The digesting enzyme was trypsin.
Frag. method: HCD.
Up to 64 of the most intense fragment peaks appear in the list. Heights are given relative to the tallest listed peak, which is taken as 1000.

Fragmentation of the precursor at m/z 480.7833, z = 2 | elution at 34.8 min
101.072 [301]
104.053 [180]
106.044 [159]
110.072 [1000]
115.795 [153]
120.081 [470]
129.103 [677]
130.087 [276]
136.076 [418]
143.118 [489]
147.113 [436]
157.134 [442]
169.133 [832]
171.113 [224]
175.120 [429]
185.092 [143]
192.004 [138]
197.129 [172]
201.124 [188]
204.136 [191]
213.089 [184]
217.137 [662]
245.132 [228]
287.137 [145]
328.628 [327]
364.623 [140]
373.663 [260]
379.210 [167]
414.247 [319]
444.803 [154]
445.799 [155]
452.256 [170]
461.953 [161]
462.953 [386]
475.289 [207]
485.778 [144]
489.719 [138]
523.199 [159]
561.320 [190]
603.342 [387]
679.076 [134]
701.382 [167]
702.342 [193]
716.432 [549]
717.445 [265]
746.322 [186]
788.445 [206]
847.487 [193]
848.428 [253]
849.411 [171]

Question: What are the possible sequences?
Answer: LMLQTGIGK (prob. 99%)

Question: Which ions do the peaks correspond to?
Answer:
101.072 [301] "imm. Q"
104.053 [180] "imm. M"
106.044 [159] "?"
110.072 [1000] "?"
115.795 [153] "?"
120.081 [470] "?"
129.103 [677] "y(1)-H2O"
130.087 [276] "y(1)-NH3"
136.076 [418] "?"
143.118 [489] "?"
147.113 [436] "y(1)"
157.134 [442] "?"
169.133 [832] "?"
171.113 [224] "?"
175.120 [429] "?"
185.092 [143] "?"
192.004 [138] "?"
197.129 [172] "?"
201.124 [188] "?"
204.136 [191] "y(2)"
213.089 [184] "?"
217.137 [662] "a(2)"
245.132 [228] "b(2)"
287.137 [145] "internal QTG"
328.628 [327] "?"
364.623 [140] "?"
373.663 [260] "?"
379.210 [167] "?"
414.247 [319] "?"
444.803 [154] "?"
445.799 [155] "?"
452.256 [170] "?"
461.953 [161] "?"
462.953 [386] "?"
475.289 [207] "y(5)"
485.778 [144] "?"
489.719 [138] "?"
523.199 [159] "?"
561.320 [190] "?"
603.342 [387] "y(6)"
679.076 [134] "?"
701.382 [167] "?"
702.342 [193] "?"
716.432 [549] "y(7)"
717.445 [265] "?"
746.322 [186] "?"
788.445 [206] "?"
847.487 [193] "?"
848.428 [253] "?"
849.411 [171] "?"